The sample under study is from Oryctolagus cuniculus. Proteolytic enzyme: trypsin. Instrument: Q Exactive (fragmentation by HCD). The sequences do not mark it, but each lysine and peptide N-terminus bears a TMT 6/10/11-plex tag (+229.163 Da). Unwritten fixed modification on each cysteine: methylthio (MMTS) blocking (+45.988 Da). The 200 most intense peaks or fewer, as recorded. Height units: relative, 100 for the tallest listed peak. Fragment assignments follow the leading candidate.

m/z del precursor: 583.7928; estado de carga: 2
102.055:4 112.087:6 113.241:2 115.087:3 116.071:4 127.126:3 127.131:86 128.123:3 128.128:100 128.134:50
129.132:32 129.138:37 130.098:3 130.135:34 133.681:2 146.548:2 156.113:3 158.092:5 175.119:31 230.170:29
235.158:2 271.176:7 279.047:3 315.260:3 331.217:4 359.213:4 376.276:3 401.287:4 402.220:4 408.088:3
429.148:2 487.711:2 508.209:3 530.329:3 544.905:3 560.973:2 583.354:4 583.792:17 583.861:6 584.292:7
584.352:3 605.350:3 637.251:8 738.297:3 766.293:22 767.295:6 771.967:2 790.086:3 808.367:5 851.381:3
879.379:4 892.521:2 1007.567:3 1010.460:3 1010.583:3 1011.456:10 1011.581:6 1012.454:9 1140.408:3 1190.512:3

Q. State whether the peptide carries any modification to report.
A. No reportable modification.

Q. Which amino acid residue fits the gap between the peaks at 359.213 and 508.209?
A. The spacing of 148.996 matches cysteine (C) with methylthio (MMTS) blocking, whose residue mass is 148.997.

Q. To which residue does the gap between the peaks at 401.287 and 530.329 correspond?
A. The step is 129.042; glutamate (E) has residue mass 129.043 and matches it.

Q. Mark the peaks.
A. y(1) +R = 175.119, y(3) +II = 401.287, y(4) +E = 530.329, y(6) +CE = 808.367, b(1) +E = 359.213, b(2) +C = 508.209, b(3) +E = 637.251, b(4) +E = 766.293, b(5) +I = 879.379, y(1)-NH3 = 158.092, y(2)-NH3 = 271.176, a(1) = 331.217, a(4) = 738.297, a(5) = 851.381, precursor²⁺ = 583.792, CE internal = 279.047, CEE internal = 408.088, immonium E = 102.055, immonium R-NH3 = 112.087, cleaved tag = 230.170, tag reporter = 127.126, tag reporter = 127.131, tag reporter = 128.123, tag reporter = 128.128, tag reporter = 128.134, tag reporter = 129.132, tag reporter = 129.138, tag reporter = 130.135, precursor²⁺ iso1 = 584.292, b(4) iso1 = 767.295

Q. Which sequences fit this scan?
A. ECEEIIR
Confidence in the match: 0.98

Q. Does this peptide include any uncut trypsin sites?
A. No, none.